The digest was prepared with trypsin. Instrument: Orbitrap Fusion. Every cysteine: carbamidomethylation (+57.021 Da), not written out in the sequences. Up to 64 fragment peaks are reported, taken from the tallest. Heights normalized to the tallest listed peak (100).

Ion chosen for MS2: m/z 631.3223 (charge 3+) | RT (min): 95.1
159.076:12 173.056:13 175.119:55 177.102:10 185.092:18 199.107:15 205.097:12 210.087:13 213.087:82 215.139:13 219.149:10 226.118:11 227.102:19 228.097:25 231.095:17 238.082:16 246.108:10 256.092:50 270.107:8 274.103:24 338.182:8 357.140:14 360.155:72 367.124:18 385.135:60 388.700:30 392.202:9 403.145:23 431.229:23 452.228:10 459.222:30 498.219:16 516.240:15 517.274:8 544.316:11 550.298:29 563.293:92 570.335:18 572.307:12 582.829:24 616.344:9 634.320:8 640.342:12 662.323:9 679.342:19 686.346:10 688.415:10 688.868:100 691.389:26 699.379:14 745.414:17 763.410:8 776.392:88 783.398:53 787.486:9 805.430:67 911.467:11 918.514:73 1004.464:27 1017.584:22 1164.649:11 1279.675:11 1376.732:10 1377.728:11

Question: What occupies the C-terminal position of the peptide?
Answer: Arginine, R.

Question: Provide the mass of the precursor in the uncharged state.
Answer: 1890.945 Da = 3 × (m/z − 1.00728).

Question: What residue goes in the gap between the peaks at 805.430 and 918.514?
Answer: gap=113.084; residue=leucine or isoleucine (L/I); residue mass=113.084

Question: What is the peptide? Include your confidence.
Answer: DGTEIPDFVLNKPQYR (very high)

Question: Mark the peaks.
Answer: 159.076 GT internal | 173.056 b2 | 175.119 y1 | 185.092 PD-CO internal | 213.087 PD internal | 226.118 PQ internal | 231.095 TE internal | 246.108 a3 | 256.092 b3-H2O | 274.103 b3 | 338.182 y2 | 360.155 PDF internal | 385.135 b4-H2O | 403.145 b4 | 459.222 PDFV internal | 498.219 b5-H2O | 517.274 KPQY internal | 563.293 y4 | 572.307 PDFVL internal | 582.829 y9^2 | 640.342 y10^2 | 686.346 PDFVLN internal | 688.868 y11^2 | 691.389 y5 | 745.414 y12^2 | 805.430 y6 | 918.514 y7 | 1017.584 y8 | 1164.649 y9 | 1279.675 y10 | 1376.732 y11 | 1377.728 y11 isotope

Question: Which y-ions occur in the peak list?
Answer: y1, y2, y4, y5, y6, y7, y8, y9, y10, y11 and y12.